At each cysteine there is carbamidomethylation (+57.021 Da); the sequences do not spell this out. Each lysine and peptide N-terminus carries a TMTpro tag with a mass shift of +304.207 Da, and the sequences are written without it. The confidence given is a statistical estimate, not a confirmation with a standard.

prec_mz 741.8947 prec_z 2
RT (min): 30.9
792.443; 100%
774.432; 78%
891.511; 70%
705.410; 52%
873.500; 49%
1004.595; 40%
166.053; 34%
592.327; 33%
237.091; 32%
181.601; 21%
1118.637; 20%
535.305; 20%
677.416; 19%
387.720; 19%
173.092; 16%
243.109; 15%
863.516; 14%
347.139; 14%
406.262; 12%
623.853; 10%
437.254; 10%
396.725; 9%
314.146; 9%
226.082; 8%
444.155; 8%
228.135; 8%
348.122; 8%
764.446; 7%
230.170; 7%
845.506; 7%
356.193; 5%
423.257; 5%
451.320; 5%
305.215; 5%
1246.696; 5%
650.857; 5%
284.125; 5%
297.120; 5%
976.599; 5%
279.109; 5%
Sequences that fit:
1) TEGLSVLNQAM[Oxidation] 0.99
PTMs: oxidation on M11; Elemental formula: C56[13C]7H108N14[15N]2O22S; Monoisotopic mass: 1481.7720 Da; Share of listed intensity explained: 84%; Backbone bonds with an ion: 10 of 10; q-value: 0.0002; Protein match: Eukaryotic translation initiation factor 2 subunit 1 (Eif2s1, Q6ZWX6); Species: Mus musculus; Observed mass: 1481.775 Da; Peptide ends: one end was not made by the enzyme; Order taken from the database: none
Fragment assignments:
166.053: y(1)
237.091: y(2)
406.262: b(1)
535.305: b(2)
592.327: b(3)
705.410: b(4)
792.443: b(5)
891.511: b(6)
1004.595: b(7)
1118.637: b(8)
1246.696: b(9)
173.092: y(2)-CH4SO
347.139: y(3)-H2O
348.122: y(3)-NH3
774.432: b(5)-H2O
873.500: b(6)-H2O
677.416: a(4)
764.446: a(5)
863.516: a(6)
976.599: a(7)
228.135: internal LN
243.109: internal NQ
314.146: internal NQA
356.193: internal LNQ
305.215: tag ion

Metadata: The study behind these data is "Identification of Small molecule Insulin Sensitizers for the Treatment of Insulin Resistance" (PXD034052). Origin (species): Mus musculus. Experimental condition: multiplex: pooled TMTpro-16plex channels of mixed experimental conditions. The digesting enzyme was trypsin. Instrument: Orbitrap Eclipse (fragmentation by HCD).